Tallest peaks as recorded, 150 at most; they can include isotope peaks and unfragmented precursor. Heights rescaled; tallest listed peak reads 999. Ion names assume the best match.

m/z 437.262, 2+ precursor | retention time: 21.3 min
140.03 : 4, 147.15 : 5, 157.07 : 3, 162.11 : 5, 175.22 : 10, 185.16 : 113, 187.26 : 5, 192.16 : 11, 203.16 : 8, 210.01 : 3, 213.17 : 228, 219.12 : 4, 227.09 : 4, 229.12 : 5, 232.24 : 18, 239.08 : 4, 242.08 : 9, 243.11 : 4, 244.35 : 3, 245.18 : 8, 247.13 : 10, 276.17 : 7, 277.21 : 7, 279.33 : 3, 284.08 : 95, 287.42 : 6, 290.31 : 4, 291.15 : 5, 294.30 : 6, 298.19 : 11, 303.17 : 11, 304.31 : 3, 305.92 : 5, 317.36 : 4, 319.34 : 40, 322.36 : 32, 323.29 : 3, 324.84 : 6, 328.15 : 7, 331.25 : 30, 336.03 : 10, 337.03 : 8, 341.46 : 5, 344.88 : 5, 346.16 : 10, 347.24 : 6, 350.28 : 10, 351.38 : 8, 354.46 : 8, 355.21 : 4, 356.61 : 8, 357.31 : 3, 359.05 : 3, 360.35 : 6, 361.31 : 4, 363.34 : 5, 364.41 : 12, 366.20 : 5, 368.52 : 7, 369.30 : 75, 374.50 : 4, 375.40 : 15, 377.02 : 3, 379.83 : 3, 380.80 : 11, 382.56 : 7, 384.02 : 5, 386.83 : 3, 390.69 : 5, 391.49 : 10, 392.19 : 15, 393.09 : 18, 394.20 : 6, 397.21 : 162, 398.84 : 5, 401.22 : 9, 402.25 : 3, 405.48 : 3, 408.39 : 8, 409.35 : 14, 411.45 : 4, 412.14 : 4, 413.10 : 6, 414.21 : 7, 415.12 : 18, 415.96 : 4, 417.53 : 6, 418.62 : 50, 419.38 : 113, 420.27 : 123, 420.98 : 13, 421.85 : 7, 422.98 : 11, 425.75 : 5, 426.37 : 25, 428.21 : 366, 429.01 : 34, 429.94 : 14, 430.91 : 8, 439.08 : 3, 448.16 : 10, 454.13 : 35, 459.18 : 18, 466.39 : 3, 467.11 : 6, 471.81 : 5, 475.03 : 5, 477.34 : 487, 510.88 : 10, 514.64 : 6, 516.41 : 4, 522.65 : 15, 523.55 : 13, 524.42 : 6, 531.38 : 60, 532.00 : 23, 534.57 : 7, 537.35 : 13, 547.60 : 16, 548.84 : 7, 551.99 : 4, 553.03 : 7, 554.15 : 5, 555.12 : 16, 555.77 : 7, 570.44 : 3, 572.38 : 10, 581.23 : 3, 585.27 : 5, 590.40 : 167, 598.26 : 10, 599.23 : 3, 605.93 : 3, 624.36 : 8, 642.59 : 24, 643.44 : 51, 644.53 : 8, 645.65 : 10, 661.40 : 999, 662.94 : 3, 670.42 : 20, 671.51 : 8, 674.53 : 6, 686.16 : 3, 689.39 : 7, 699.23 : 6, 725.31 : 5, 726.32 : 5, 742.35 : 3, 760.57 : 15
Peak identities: 661.40 (y(7)), 477.34 (y(5)), 428.21 (p-H2O 2+), 213.17 (b(2)), 590.40 (y(6)), 397.21 (b(4)), 420.27 (y(4)), 185.16 (a(2)), 284.08 (b(3)), 369.30 (a(4)), 643.44 (y(7)-H2O), 319.34 (y(3)), 322.36 (y(7)-H2O 2+), 331.25 (y(7) 2+), 426.37 (a(5)), 642.59 (b(7)), 644.53 (y(7)-H2O isotope)
Proposed peptide: IVALGTSGR
Probability correct: 0.99
Backbone bonds with an ion: 6 of 8
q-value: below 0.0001
Neutral mass: 872.509 Da

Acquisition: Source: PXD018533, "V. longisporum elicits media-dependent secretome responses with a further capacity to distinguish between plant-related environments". Species of origin: Verticillium longisporum. The study compares the secreted proteins (exoproteome) of the vascular plant pathogen Verticillium longisporum grown in different media, including non-plant media, pectin-rich simulated xylem medium and xylem sap extracted from Brassica napus. Pre-grown mycelium was shifted into each medium for four days, and supernatant proteins were analysed by gel-based label-free LC-MS/MS. Sample details: strain: Vl43; material: culture supernatant (exoproteome); medium: simulated xylem medium; time: 4 days in test medium after 4 days pre-culture. The digestion used trypsin. MS instrument: LTQ Orbitrap Velos | fragmentation: CID. Low-resolution MS/MS; allow 0.5 m/z on fragment masses.